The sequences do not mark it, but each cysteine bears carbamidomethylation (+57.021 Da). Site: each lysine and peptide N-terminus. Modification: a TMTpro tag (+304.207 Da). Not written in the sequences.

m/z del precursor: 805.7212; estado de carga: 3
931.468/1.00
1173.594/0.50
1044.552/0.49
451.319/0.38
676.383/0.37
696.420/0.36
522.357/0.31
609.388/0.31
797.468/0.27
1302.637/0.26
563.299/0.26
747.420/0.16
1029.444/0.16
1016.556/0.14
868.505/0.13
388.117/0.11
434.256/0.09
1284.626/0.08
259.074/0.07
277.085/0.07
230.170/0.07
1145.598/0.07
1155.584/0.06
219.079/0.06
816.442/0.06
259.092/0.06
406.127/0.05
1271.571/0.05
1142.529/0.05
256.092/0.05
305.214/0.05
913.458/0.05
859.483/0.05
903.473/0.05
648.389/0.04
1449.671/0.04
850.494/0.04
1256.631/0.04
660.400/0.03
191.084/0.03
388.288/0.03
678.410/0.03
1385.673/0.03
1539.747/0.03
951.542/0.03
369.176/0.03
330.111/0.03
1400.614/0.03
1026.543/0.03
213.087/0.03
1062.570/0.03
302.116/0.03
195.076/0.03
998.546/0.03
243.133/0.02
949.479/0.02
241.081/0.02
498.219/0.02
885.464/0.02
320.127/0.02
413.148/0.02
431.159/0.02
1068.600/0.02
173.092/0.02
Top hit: EELAS(+79.97)DLEEM(+15.99)ATSSAK 99%
Formula: C85[13C]14H166N19[15N]4O41PS; Calculated mass: 2414.1421 Da; Bond coverage: 14 of 15; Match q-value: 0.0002; Organism: Mus musculus; Order not shown by the fragments: S5-D6
Fragment annotation:
* 931.468 = b6-H3PO4
* 1173.594 = b8-H3PO4
* 1044.552 = b7-H3PO4
* 451.319 = y1
* 676.383 = b3
* 696.420 = y4
* 522.357 = y2
* 609.388 = y3
* 797.468 = y5
* 1302.637 = b9-H3PO4
* 563.299 = b2
* 747.420 = b4
* 1029.444 = b6
* 868.505 = y6
* 388.117 = internal EEM(+15.99)-H2O
* 434.256 = b1
* 259.074 = internal EM(+15.99)-H2O
* 277.085 = internal EM(+15.99)
* 219.079 = internal M(+15.99)A
* 816.442 = b5-H3PO4
* 259.092 = internal EE
* 406.127 = internal EEM(+15.99)
* 1271.571 = b8
* 1142.529 = b7
* 305.214 = intact tag
* 648.389 = a3
* 1449.671 = b10-H3PO4
* 850.494 = y6-H2O
* 191.084 = internal M(+15.99)A-CO
* 678.410 = y4-H2O
* 951.542 = y7-CH4SO
* 1400.614 = b9
* 302.116 = internal M(+15.99)AT-H2O
* 243.133 = internal EL
* 241.081 = internal EE-H2O
* 320.127 = internal M(+15.99)AT
* 173.092 = internal AT

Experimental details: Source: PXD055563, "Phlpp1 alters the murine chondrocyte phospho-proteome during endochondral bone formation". Organism(s): Mus musculus. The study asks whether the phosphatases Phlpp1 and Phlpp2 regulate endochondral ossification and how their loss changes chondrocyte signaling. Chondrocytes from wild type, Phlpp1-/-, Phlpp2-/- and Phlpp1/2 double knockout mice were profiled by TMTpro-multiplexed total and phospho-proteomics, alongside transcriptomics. Sample conditions: material: chondrocytes; extract: phosphopeptide enriched (Fe-NTA); fraction: 08. Proteolysis: trypsin. Run on Orbitrap Fusion Lumos.